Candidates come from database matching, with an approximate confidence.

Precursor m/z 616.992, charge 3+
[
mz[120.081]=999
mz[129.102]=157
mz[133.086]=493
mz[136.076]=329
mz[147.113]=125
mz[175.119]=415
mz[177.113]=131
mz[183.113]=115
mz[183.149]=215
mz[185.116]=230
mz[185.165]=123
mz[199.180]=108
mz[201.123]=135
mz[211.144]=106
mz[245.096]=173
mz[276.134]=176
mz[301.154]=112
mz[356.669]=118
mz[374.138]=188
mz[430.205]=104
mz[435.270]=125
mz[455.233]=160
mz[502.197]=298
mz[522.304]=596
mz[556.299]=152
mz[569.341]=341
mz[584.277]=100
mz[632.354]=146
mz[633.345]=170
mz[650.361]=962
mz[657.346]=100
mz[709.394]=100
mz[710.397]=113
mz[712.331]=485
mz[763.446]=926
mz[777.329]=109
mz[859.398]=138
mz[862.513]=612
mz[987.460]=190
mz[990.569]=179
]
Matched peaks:
- immonium F, 120.08
- y5, 650.36
- y6, 763.45
- y7, 862.51
- y4, 522.30
- b6, 712.33
- y1, 175.12
- internal PM[+15.9949]EQ, 502.20
- a2, 183.15
- b8, 987.46
- internal PM[+15.9949]E, 374.14
- y8, 990.57
- internal QF, 276.13
- internal PM[+15.9949], 245.10
- y10++, 633.35
- b4, 455.23
- y5-H2O, 632.35
- b7, 859.40
- y3, 435.27
- b2, 211.14
- b5, 584.28
Peptide: PLPM[+15.9949]EQFQVIQSFLR
Conf.: very high, 99%
Modifications: oxidation on M4; Chemical formula: C85H133N21O23S; Explained intensity: 70%; From protein: Paladin (PALD1, Q9ULE6); Protein's organism: Homo sapiens; Order not shown by the fragments: P1-L2, P3-M4, F13-L14

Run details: The sample was obtained from Homo sapiens. Method-development study that tests isoelectric focusing of peptides on immobilized pH gradient (IPG) strips as a first fractionation dimension for deep shotgun proteomics of HEK293 cells. Different strip types, strip cutting schemes (e.g. 6 versus 24 pieces), peptide loads (25 µg, 250 µg, 1 mg) and elution steps were compared, with unfractionated digests as reference. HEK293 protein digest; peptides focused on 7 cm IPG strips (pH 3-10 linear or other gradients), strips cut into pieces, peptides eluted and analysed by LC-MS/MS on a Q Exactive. Conditions of this sample: run type: fraction series; strain: HEK293; material: cells; dose: 250 µg peptide; fraction: 06. The sample was digested using trypsin. Fragmentation type: HCD.